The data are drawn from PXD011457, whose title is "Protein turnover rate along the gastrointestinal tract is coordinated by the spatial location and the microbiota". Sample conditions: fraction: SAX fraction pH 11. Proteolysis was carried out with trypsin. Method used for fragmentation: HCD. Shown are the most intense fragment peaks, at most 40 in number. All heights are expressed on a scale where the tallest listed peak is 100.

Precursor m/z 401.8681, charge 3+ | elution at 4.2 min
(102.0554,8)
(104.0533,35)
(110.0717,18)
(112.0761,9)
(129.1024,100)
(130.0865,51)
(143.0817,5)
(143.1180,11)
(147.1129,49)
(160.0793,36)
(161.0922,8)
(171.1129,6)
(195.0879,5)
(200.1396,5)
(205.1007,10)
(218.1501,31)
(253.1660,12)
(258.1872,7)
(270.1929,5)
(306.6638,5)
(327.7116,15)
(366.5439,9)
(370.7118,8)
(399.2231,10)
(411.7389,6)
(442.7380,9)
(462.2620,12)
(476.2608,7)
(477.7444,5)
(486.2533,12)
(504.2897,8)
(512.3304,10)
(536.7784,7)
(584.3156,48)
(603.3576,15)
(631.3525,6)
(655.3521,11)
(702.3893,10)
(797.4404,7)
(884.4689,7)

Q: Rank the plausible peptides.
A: {"MTSSGHVRNSK": "near certain, 99%"}

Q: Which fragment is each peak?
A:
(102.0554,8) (n/a)
(104.0533,35) (immonium M)
(110.0717,18) (immonium H)
(112.0761,9) (n/a)
(129.1024,100) (y1-H2O)
(130.0865,51) (y1-NH3)
(143.0817,5) (n/a)
(143.1180,11) (n/a)
(147.1129,49) (y1)
(160.0793,36) (n/a)
(161.0922,8) (n/a)
(171.1129,6) (n/a)
(195.0879,5) (n/a)
(200.1396,5) (n/a)
(205.1007,10) (a2)
(218.1501,31) (n/a)
(253.1660,12) (n/a)
(258.1872,7) (n/a)
(270.1929,5) (n/a)
(306.6638,5) (n/a)
(327.7116,15) (n/a)
(366.5439,9) (n/a)
(370.7118,8) (y6++)
(399.2231,10) (y7++)
(411.7389,6) (n/a)
(442.7380,9) (y8++)
(462.2620,12) (n/a)
(476.2608,7) (n/a)
(477.7444,5) (y9-NH3++)
(486.2533,12) (y9++)
(504.2897,8) (y4)
(512.3304,10) (n/a)
(536.7784,7) (y10++)
(584.3156,48) (n/a)
(603.3576,15) (y5)
(631.3525,6) (n/a)
(655.3521,11) (n/a)
(702.3893,10) (n/a)
(797.4404,7) (y7)
(884.4689,7) (y8)

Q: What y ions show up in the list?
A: y1, y4, y5, y6, y7, y8, y9 and y10.

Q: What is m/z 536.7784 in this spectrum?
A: The peak at m/z 536.7784 is the ion y10++, which here means the last 10 residues (TSSGHVRNSK), charge 2+.

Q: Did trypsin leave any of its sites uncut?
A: 1; cleavage was missed after R8.

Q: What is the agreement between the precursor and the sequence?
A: Expected m/z 401.8681; deviation -0.1 ppm.